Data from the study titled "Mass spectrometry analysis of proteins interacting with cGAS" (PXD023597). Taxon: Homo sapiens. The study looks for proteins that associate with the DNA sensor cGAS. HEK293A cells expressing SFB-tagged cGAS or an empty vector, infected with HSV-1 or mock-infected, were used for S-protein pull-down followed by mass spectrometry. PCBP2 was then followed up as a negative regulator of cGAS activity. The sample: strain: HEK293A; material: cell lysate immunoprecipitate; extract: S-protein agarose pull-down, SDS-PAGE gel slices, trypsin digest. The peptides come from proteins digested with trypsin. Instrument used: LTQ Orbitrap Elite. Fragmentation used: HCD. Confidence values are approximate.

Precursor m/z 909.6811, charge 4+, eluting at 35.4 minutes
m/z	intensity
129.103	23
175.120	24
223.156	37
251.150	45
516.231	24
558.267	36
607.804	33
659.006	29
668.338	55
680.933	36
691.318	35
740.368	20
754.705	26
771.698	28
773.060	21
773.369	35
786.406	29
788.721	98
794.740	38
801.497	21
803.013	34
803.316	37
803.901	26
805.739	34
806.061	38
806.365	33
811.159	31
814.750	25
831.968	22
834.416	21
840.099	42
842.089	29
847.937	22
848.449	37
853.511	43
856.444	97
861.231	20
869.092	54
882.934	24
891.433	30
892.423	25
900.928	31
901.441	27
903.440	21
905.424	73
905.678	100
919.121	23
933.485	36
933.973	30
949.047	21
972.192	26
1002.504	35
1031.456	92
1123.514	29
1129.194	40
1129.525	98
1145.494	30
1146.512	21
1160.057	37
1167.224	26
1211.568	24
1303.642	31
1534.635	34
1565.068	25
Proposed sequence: HLDKFSSYHVK(+57.02)TAFFHVC(+57.02)TQNPQDSQWDR
Confidence: unlikely
Neutral mass: 3634.695 Da
Fragment annotation:
175.120	y1
223.156	a2
251.150	b2
516.231	y8++
558.267	b9++
607.804	b10++
668.338	b16+++
691.318	y5
754.705	b18+++
786.406	b13++
869.092	b21+++
901.441	b22+++
905.424	p-NH3++++
905.678	p-NH3++++ isotope
933.485	b15++
1031.456	y8
1129.194	y27+++
1129.525	y27+++ isotope
1145.494	y9
1211.568	y19++
1534.635	y12